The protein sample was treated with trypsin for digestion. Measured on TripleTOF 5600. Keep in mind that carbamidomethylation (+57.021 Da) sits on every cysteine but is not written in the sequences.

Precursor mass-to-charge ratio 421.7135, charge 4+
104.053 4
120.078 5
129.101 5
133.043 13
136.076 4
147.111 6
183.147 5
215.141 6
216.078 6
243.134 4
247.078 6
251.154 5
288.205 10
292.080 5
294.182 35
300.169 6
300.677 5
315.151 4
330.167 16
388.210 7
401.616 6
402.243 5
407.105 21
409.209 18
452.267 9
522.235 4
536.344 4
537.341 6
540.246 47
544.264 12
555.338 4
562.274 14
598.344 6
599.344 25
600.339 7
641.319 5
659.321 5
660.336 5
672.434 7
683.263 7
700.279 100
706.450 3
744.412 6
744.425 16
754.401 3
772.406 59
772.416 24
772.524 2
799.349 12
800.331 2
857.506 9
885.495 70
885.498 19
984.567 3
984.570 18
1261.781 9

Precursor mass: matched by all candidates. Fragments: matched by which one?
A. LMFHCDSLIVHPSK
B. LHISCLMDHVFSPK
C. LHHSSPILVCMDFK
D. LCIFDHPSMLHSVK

Answer: C

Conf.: high, 99%
Labelled peaks: 104.053 = imm. M; 129.101 = y1-H2O; 133.043 = imm. C(cam); 147.111 = y1; 251.154 = b2; 292.080 = internal CM; 294.182 = y2; 330.167 = b6²⁺; 388.210 = b3; 407.105 = internal CMD; 409.209 = y3; 522.235 = y4-H2O; 540.246 = y4; 544.264 = b5-H2O; 562.274 = b5; 641.319 = b6-H2O; 659.321 = b6; 700.279 = y5; 744.412 = a7; 754.401 = b7-H2O; 772.406 = b7; 799.349 = y6; 885.495 = b8; 984.567 = b9